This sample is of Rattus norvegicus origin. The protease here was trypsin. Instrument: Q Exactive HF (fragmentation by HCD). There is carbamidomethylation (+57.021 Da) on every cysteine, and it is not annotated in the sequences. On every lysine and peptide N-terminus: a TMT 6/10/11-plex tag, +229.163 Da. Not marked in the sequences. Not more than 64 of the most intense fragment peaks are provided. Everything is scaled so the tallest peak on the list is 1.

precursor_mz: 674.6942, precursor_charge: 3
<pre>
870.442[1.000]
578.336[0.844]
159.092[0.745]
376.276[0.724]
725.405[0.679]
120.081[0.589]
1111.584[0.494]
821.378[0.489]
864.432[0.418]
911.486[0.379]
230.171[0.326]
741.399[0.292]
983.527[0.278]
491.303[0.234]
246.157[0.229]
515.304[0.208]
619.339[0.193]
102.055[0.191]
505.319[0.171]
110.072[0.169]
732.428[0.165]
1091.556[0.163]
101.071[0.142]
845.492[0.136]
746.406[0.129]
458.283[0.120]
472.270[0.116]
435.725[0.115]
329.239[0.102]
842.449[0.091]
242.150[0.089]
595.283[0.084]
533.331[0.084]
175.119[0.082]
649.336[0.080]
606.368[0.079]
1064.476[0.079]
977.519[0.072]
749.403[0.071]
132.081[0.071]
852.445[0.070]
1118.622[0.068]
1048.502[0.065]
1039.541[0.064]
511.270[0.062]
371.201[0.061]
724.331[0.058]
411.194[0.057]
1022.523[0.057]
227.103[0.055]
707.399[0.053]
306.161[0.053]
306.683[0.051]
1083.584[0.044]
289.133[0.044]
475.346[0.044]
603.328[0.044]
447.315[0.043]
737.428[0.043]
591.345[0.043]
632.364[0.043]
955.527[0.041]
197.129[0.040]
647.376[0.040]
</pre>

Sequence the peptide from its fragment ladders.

For precursor m/z 674.6942 and charge 3+: neutral mass 2021.061 Da.

From a start of water plus a proton (19.018), the y ions read from the C-terminal end:
y1 376.276: +357.258 = K(+229.16)
y2 491.303: +115.027 = D
y3 578.336: +87.033 = S
y4 725.405: +147.069 = F
y5 911.486: +186.081 = W
y6 1039.541: +128.055 = Q
What is left from the last y ion to MH+: 982.53 = an unassigned stretch

b series, reading in from the N-terminus, initial value a proton (1.007):
b1 329.239: +328.232 = V with the terminal +229.16
b2 458.283: +129.044 = E
b3 515.304: +57.021 = G
b5 741.399: +226.095 = maybe E + P; order not shown
b6 870.442: +129.043 = E
b7 983.527: +113.085 = L/I
b8 1111.584: +128.057 = Q

Reading, N- to C-terminus: VEG<226.095>ELQWFSDK (unresolved stretches are given as masses). L stands for leucine or isoleucine, which have the same mass.

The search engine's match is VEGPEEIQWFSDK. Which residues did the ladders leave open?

226.095: PE, 226.095 by calculation
Total: 2021.051 Da calculated, 2021.061 Da from the precursor.

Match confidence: 0.99
Identified fragments:
- y1 +K, 376.276
- y2 +D, 491.303
- y2^2+, 246.157
- y3 +S, 578.336
- y4 +F, 725.405
- y5 +W, 911.486
- y6 +Q, 1039.541
- b1 +V, 329.239
- b2 +E, 458.283
- b3 +G, 515.304
- b5 +PE, 741.399
- b6 +E, 870.442
- b7 +I, 983.527
- b8 +Q, 1111.584
- y4-H2O, 707.399
- y6-NH3, 1022.523
- y6-H2O^2+, 511.270
- a6, 842.449
- a7, 955.527
- a8, 1083.584
- internal PE, 227.103
- internal IQ, 242.150
- immonium Q, 101.071
- immonium E, 102.055
- immonium F, 120.081
- immonium W, 159.092
- tag ion, 230.171
Probably co-isolated: VGFSEDINLPESFDAR, 3+, precursor 675.68. Ions: y1 175.119, b3 533.331, y5 595.283, y6 724.331, b5 749.403, y7 821.378, b6 864.432, b7 977.519, y9 1048.502, b8 1091.556